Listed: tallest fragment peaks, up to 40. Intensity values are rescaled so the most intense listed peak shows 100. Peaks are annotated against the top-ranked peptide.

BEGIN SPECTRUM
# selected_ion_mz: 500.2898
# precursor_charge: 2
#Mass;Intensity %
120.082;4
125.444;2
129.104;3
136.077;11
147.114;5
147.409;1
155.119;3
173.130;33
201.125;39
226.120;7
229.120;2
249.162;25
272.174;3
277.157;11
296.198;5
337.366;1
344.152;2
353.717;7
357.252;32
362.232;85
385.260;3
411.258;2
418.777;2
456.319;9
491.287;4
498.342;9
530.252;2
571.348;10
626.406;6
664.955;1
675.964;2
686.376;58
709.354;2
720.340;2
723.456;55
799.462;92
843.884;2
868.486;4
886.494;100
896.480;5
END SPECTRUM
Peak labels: {"y1-18": 129.104, "y1": 147.114, "a2": 173.130, "b2": 201.125, "int(ID)": 229.120, "b3-18": 296.198, "y3": 357.252, "y4": 456.319, "precursor-18^2": 491.287, "y5": 571.348, "y6": 686.376, "y7": 799.462, "y8-18": 868.486, "y8": 886.494}
Best hit: LSIDDVPLK
Probability: 99%
Modified residues: none; Error: +0.2 ppm; Intensity explained: 61%; Cleavages seen: 7 of 8; Protein match: Phosphoglycerate kinase (A0A0B6VM25); Order not fixed by the main ion series: P7-L8

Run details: The sample analysed here came from Diplonema papillatum. The study examines the composition of the mitochondrial pyruvate dehydrogenase complex in the marine diplonemid Paradiplonema papillatum, where the usual E1 subunit is replaced by a prokaryote-derived aceE protein. Whole cells, cytosol and purified mitochondria were each analysed label-free in four biological replicates with two technical replicates, to assess protein abundance and mitochondrial enrichment. Enzymatic digestion was performed using trypsin. Instrument = LTQ Orbitrap Elite. Fragments with a clear isotope pattern were recalculated as singly charged ions.